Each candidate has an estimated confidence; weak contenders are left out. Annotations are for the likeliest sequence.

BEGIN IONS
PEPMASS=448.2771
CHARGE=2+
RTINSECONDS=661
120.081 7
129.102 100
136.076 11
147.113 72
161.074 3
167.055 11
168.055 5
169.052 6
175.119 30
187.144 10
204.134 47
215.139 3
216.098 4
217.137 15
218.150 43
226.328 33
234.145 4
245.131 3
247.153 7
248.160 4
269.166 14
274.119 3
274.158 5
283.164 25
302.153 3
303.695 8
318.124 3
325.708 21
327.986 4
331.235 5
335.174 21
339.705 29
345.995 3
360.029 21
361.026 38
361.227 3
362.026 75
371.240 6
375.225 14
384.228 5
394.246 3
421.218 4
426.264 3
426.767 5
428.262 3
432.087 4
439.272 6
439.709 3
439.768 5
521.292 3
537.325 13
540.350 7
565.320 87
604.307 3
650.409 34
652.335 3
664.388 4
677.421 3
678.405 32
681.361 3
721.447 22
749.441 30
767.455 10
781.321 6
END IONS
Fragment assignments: 147.11 [y1 +K], 218.15 [y2 +A], 331.24 [y3 +L], 215.14 [b2 +TL], 371.24 [b3 +R], 428.26 [b4 +G], 565.32 [b5 +H], 283.16 [b5²⁺], 678.41 [b6 +L], 339.71 [b6²⁺], 749.44 [b7 +A], 375.23 [b7²⁺], 129.10 [y1-H2O], 664.39 [y6-NH3], 274.16 [b5-H2O²⁺], 187.14 [a2], 537.33 [a5], 650.41 [a6], 721.45 [a7], 439.27 [precursor-H2O²⁺], 439.77 [precursor-NH3²⁺]
Putative IDs:
#1 TLRGHLAK [99%]
Mods: none; Elemental formula: C39H70N14O10; Calculated monoisotopic mass: 894.5399 Da; Precursor mass error: -0.3 ppm; Backbone bonds with an ion: 6 of 7; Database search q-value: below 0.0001; Stretches of unproven order: T1-L2

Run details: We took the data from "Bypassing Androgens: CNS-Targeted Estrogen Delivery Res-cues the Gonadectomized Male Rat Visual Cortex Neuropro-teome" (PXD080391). Taxon: Rattus norvegicus. Recorded for this sample: strain: Brown Norway; material: visual cortex. The enzyme used for digestion was trypsin. Run on Orbitrap Exploris 480.